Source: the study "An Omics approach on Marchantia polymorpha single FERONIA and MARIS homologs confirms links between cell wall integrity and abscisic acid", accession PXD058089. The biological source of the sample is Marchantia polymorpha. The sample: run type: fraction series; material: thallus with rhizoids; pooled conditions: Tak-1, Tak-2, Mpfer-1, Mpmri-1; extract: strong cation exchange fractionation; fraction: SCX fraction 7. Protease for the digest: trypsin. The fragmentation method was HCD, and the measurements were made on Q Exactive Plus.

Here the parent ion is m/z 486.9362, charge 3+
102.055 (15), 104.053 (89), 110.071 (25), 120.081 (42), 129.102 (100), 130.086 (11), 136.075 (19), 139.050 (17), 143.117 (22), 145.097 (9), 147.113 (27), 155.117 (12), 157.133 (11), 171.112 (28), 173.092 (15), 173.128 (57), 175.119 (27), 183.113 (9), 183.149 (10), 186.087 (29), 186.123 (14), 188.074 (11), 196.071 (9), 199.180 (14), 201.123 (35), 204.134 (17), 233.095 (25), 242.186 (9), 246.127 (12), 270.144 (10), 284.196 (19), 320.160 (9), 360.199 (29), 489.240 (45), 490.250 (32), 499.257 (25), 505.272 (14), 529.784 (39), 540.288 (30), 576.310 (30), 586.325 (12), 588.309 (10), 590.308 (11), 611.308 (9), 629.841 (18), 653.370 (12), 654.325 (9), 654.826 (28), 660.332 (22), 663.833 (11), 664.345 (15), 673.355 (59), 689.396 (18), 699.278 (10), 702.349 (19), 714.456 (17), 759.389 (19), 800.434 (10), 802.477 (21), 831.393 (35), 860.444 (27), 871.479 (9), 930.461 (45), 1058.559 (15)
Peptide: LSSIKVENVEANR
Assignment confidence: 99%
Calculated monoisotopic mass: 1457.7838 Da
Backbone bonds with an ion: 11 of 12
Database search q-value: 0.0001
Source protein: Fructose-bisphosphate aldolase (AXG93_4324s1250, A0A176VZW8)
Position in protein: 40-52
Precursor neutral mass: 1457.787 Da
Residues the ladder does not order: A11-N12
Labelled peaks: imm E (102.06); a2 (173.13); y1 (175.12); b2-H2O (183.11); b2 (201.12); b3-H2O (270.14); y3 (360.20); y4 (489.24); y9++ (529.78); y10++ (586.33); y5 (588.31); y11++ (629.84); y12-H2O++ (664.35); y12++ (673.36); y6 (702.35); y7 (831.39); b8 (871.48); y8 (930.46); y9 (1058.56)